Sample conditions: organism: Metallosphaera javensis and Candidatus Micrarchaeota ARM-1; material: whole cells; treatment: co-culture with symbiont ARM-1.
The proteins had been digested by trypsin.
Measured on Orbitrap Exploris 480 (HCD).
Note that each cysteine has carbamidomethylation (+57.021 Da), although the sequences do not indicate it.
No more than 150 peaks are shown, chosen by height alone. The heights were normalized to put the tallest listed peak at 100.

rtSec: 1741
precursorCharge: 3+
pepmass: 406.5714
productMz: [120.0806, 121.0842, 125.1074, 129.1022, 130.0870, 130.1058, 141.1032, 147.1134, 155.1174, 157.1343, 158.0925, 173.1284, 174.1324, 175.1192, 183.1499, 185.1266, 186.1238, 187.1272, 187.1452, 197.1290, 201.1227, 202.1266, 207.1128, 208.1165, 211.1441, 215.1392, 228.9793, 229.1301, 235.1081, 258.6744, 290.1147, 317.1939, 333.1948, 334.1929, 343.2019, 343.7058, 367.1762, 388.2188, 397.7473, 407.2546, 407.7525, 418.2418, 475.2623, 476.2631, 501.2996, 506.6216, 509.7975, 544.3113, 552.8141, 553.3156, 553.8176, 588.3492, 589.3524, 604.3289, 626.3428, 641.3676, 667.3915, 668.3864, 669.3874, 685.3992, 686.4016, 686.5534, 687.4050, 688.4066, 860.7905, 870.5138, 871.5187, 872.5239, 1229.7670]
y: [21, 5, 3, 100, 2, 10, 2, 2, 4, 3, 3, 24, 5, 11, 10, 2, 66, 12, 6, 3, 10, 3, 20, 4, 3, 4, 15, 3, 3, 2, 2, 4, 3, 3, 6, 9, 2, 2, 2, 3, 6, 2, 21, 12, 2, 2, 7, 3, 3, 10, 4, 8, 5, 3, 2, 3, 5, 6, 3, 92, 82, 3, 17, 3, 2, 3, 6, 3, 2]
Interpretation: LSFGKPIGTAAR (very strong)
Mods: none | Formula: C55H92N16O15 | Theoretical neutral mass: 1216.6928 Da | Precursor mass error: -0.4 ppm | Matched intensity: 66% | Cleavages seen: 9 of 11 | Precursor neutral mass: 1216.692 Da | Residues the ladder does not order: G4-K5
Ions assigned: y1 = 175.1192; y3 = 317.1939; y4 = 418.2418; y5 = 475.2623; y6 = 588.3492; y7 = 685.3992; y7^2+ = 343.2019; y9 = 870.5138; y11^2+ = 552.8141; b2 = 201.1227; y1-NH3 = 158.0925; y2-NH3 = 229.1301; y7-H2O = 667.3915; y7-H2O^2+ = 334.1929; a2 = 173.1284; int. PI-CO = 183.1499; int. GK = 186.1238; int. SF-CO = 207.1128; int. PI = 211.1441; int. SF = 235.1081; int. FGK = 333.1948; F immonium = 120.0806; F immonium 13C = 121.0842; a2 13C = 174.1324; int. GK 13C = 187.1272; b2 13C = 202.1266; int. SF-CO 13C = 208.1165; y5 13C = 476.2631; y6 13C = 589.3524; y7 13C = 686.4016; y7 13C2 = 687.4050; y7 13C3 = 688.4066